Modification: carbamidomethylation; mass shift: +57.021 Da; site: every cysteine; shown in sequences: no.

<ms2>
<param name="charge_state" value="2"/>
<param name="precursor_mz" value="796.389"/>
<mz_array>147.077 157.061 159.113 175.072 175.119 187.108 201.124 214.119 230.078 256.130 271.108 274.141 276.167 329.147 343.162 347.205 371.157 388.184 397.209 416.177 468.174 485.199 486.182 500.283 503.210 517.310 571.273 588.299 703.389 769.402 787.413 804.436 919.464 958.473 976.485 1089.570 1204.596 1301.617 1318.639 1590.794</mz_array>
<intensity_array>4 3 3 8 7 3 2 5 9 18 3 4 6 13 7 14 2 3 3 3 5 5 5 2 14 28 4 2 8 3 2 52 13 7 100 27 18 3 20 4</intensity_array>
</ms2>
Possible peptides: unknown
Measured neutral mass: 1590.763 Da

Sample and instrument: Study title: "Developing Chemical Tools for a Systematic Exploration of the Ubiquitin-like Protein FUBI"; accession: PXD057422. The origin of the sample is Homo sapiens. Sample details: strain: HEK293T; material: cell lysate pulldown; extract: neutravidin affinity pulldown. Protease: trypsin. The experiment used Orbitrap Exploris 480 as its mass spectrometer. The software merged each recognised isotope cluster into one peak at charge 1.